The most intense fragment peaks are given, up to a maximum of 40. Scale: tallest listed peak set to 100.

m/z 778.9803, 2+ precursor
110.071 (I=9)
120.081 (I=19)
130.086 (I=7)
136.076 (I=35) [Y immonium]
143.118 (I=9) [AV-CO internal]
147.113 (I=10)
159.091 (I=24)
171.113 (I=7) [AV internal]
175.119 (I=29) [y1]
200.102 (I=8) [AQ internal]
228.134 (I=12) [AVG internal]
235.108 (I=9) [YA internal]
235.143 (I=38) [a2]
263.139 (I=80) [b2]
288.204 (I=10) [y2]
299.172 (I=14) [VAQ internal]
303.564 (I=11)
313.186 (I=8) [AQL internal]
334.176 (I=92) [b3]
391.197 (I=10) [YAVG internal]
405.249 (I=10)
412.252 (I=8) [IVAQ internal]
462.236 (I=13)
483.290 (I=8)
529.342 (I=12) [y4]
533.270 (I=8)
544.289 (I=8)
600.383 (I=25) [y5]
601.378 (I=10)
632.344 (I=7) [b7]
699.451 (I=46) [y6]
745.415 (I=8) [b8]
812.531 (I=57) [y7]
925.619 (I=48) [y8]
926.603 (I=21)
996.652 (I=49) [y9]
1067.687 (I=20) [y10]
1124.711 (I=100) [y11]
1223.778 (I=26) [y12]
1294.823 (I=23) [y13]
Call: VYAVGAALIVAQLLR
ID confidence: 0.99
Molecular formula: C73H125N19O18
Precursor error: +0.7 ppm
Intensity explained: 83%
Neutral mass: 1555.946 Da
Order taken from the database: V1-Y2, Q12-L13

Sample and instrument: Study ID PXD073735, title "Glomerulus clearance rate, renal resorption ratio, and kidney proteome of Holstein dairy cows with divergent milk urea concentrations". The sample analysed here came from Bos taurus. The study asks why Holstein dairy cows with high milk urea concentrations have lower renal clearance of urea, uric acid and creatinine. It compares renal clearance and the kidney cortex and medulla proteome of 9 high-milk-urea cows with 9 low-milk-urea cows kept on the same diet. The sample: strain: German Holstein; material: kidney cortex and medulla; medium: total mixed ration, 15% crude protein. The peptides come from proteins digested with trypsin. These spectra were measured on Q Exactive HF.